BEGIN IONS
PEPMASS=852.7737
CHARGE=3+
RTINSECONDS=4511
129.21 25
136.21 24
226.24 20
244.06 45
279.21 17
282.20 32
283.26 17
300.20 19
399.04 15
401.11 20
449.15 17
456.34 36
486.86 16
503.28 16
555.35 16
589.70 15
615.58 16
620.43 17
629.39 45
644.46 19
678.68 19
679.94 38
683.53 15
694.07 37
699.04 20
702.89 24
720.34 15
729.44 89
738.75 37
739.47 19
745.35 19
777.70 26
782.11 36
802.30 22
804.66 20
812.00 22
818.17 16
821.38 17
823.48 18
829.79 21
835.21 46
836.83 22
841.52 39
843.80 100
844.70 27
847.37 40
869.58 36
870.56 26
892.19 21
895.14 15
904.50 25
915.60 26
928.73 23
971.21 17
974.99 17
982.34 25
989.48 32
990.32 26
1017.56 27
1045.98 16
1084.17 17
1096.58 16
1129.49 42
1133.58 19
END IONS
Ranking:
* VSLTGDDC(+57.02)REGLTAVISVQVPDPK (confident, 99%)
Modifications: carbamidomethylation on C8
Molecular formula: C108H182N30O39S
Calculated monoisotopic mass: 2555.2901 Da
Precursor error: +3.6 ppm
Backbone bonds with an ion: 11 of 23
From protein: DNA gyrase subunit B (gyrB, A0A2N9ARK0)
Species: Methylorubrum extorquens
Observed mass: 2555.299 Da
Order not shown by the fragments: V1-L3, G5-E10, G11-T13, V18-Q19, P21-D22, P23-K24
Fragment matches: [(244.06, "y2"), (300.20, "b3"), (401.11, "b4"), (456.34, "y4"), (555.35, "y5"), (702.89, "b13++"), (729.44, "b14-H2O++"), (738.75, "b14++"), (782.11, "y7"), (869.58, "y8"), (982.34, "y9"), (1129.49, "y21++"), (1133.58, "b10")]

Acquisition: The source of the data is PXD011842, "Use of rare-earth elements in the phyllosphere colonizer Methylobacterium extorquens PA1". Derived from Methylorubrum extorquens PA1. Sample conditions: strain: PA1; material: bacterial cells; setting: in planta (Arabidopsis thaliana phyllosphere). The protease used was trypsin. MS/MS on Orbitrap Fusion, fragmentation by HCD. Fragment masses are of low resolution, good to about 0.5 m/z.